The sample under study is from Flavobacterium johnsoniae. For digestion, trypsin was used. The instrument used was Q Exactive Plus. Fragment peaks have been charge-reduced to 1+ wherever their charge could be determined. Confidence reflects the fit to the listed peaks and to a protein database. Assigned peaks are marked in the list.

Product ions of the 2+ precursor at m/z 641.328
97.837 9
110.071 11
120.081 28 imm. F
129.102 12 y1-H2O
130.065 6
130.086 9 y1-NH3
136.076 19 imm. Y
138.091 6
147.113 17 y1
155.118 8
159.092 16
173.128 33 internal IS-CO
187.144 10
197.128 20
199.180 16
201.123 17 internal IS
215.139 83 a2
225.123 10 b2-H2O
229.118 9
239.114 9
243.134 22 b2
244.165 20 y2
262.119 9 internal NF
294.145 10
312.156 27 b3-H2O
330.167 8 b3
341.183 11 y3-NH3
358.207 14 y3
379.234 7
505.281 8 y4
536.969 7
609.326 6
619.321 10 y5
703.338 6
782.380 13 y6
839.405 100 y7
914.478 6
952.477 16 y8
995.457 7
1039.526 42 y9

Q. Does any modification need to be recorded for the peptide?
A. No, none to report.

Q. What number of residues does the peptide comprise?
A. Length: 11 residues.

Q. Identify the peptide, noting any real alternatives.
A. EISIGYNFNPK [99%]

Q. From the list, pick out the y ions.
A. y1, y2, y3, y4, y5, y6, y7, y8 and y9.

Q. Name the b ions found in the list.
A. b2 and b3.

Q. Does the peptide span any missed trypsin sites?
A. No, none.

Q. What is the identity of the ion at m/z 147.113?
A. m/z 147.113 is identified as y1, representing the last residue (K), charge 1+.